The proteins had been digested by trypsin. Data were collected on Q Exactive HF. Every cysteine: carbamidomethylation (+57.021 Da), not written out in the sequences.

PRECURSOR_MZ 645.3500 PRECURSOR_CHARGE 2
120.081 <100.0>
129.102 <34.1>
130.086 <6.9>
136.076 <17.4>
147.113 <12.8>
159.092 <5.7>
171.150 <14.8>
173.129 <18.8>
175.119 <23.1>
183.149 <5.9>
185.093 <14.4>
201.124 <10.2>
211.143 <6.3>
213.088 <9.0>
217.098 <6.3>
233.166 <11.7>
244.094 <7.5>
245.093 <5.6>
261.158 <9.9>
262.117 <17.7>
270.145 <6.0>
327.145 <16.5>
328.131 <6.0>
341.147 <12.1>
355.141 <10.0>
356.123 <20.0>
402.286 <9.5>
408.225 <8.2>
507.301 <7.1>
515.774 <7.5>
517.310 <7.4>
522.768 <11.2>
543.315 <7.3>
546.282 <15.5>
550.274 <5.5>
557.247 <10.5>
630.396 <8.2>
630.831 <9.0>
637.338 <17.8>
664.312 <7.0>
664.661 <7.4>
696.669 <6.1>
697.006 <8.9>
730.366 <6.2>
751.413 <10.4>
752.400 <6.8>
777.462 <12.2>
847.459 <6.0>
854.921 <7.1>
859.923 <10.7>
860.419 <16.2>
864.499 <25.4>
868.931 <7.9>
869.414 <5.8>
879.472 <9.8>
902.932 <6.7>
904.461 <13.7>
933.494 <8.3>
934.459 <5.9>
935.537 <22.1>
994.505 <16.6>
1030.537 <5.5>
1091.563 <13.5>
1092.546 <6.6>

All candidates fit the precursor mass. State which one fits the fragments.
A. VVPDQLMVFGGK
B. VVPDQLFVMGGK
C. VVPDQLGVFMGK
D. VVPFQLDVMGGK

Option A.

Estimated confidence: secure, 99%
Assignments: 120.081 -> immonium F; 129.102 -> y1-H2O; 262.117 -> FGG internal; 994.505 -> y9; 546.282 -> y10^2; 171.150 -> a2; 1091.563 -> y10; 147.113 -> y1; 341.147 -> PDQ internal; 751.413 -> y7; 261.158 -> y3; 879.472 -> y8; 408.225 -> y4; 507.301 -> y5; 130.086 -> y1-NH3